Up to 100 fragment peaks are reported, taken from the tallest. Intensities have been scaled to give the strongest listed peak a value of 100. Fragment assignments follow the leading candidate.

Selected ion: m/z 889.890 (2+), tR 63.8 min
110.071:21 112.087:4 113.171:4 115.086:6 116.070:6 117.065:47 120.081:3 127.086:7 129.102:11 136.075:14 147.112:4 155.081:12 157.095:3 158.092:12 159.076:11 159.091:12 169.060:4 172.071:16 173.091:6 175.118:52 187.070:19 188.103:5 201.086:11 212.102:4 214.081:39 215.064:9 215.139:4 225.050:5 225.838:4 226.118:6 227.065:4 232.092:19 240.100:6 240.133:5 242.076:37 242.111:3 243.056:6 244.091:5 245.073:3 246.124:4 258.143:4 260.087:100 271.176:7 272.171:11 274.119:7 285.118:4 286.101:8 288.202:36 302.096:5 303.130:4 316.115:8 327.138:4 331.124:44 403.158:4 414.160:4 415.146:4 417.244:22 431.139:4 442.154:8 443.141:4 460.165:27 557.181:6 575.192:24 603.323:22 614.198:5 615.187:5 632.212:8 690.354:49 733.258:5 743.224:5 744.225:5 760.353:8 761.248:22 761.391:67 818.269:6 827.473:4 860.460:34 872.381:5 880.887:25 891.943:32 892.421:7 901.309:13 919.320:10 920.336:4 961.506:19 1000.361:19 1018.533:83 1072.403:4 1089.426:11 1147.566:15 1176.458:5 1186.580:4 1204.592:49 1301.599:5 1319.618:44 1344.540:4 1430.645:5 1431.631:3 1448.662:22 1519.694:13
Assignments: b2 260.087, y9 1018.533, y6 761.391, y1 175.118, y11 1204.592, y5 690.354, a1 117.065, y12 1319.618, b3 331.124, b2-18 242.076, y2 288.202, y7 860.460, b4 460.165, parent-18(2+) 880.887, b5 575.192, y13 1448.662, y4 603.323, b7 761.248, y3 417.244, internal DA 187.070, y8 961.506, a2 232.092, y10 1147.566, b9-18 901.309, y14 1519.694, y1-17 158.092, imm W 159.091, internal AE 201.086, internal GT 159.076, b11 1089.426, b9 919.320, internal DAE 316.115, y14(2+) 760.353, b6 632.212, b4-18 442.154, y2-17 271.176, internal SW 274.119, internal AE-28 173.091, b5-18 557.181, b8 818.269, y13-18 1430.645, internal EDG 302.096, a7 733.258, b12 1176.458, b6-18 614.198, internal GEG 244.091, internal GTV-18 240.133, y12-18 1301.599, imm R-17 112.087, y11-18 1186.580, a3 303.130, internal SWE 403.158, b13-18 1344.540, internal SW-28 246.124, internal GTV 258.143, internal DAED 431.139, y13-17 1431.631
First choice: (+57.02)-SDAEDGEGTVASWELR
P(correct): 0.60
Runners-up: SD(+57.02)AEDGEGTVASWELR [0.10]; anything else [0.30]
The peaks do not settle the modification site.
Measured neutral mass: 1777.765 Da

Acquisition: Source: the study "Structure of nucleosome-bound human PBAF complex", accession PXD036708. The sample is from Homo sapiens. Experimental condition: strain: Expi293F; material: purified recombinant PBAF complex bound to acetylated nucleosome; treatment: DSS cross-linking with ADP-BeF3. Digestion was done with trypsin. The measurements used Q Exactive as the mass spectrometer and HCD for fragmentation.